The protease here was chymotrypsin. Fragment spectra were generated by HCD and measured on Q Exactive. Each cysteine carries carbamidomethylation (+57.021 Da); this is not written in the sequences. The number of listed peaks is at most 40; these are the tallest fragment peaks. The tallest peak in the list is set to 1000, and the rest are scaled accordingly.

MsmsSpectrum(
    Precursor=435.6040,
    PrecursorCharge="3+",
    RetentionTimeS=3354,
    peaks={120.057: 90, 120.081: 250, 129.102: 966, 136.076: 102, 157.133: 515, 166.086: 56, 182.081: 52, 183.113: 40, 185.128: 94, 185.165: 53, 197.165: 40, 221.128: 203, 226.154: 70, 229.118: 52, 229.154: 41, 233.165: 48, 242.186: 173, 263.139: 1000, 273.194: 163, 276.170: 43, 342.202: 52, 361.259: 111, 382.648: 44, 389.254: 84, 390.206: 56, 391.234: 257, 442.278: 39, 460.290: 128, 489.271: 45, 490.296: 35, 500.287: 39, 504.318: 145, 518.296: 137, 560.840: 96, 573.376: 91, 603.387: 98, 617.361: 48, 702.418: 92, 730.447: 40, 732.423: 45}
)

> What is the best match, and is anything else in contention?
AIKFLEVIKPF
Probability correct: 99%
Other contenders: -

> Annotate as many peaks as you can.
* 120.081 = imm F
* 157.133 = a2
* 166.086 = y1
* 185.128 = b2
* 226.154 = internal KP
* 229.118 = internal EV
* 242.186 = internal IK
* 263.139 = y2
* 276.170 = internal KF
* 342.202 = internal LEV
* 389.254 = internal IKF
* 391.234 = y3
* 442.278 = b4-H2O
* 460.290 = b4
* 489.271 = internal FLEV
* 504.318 = y4
* 518.296 = internal KFLE
* 560.840 = y9^2
* 573.376 = b5
* 603.387 = y5
* 702.418 = b6
* 732.423 = y6

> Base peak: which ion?
Peak at m/z 263.139, assigned y2: the last 2 residues (PF), charge 1+.

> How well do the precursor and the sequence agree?
The theoretical value, m/z 435.6041, yields a relative error of -0.2 ppm.

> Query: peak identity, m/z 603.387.
It is y5 at m/z 603.387: the last 5 residues (VIKPF), charge 1+.

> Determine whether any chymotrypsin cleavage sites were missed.
2, located after F4 and L5.